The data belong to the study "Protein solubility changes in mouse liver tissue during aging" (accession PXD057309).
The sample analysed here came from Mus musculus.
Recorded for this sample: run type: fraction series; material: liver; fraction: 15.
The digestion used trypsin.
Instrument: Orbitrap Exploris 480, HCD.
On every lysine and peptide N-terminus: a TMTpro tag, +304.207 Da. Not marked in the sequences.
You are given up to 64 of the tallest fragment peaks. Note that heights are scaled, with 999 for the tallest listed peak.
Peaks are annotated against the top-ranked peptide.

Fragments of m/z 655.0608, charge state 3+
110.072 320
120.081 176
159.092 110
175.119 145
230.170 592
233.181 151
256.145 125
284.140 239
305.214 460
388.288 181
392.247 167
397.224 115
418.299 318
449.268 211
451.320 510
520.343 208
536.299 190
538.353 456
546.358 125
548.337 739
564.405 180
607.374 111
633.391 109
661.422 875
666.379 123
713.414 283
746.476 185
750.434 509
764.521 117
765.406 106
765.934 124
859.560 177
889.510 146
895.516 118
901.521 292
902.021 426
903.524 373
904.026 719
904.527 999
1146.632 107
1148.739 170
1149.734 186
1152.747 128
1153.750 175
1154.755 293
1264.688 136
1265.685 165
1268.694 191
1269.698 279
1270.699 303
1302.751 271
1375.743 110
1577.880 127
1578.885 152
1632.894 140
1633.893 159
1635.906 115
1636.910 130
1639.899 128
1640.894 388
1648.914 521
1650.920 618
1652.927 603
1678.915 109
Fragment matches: imm(W) at 159.092, intact tag at 305.214, b1 at 392.247, internal-LPW at 397.224, b2 at 449.268, y1 at 451.320, a3 at 520.343, y2 at 538.353, b3 at 548.337, b8++ at 607.374, b4 at 661.422, b10++ at 713.414, y4 at 750.434, internal-PWLRPD at 765.406, y5-NH3 at 889.510, y8 at 1302.751
Shortlist:
1) SGVLPWLRPDSK 99%
Modified residues: only the fixed ones
Elemental formula: C78[13C]14H149N19[15N]4O23
Theoretical neutral mass: 1962.1548 Da
Intensity explained: 31%
Backbone bonds with an ion: 7 of 11
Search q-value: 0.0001
Source protein: S-adenosylmethionine synthase isoform type-1 (Mat1a, Q91X83)
Organism: Mus musculus
Measured neutral mass: 1962.161 Da
Order not fixed by the main ion series: P5-R8, P9-D10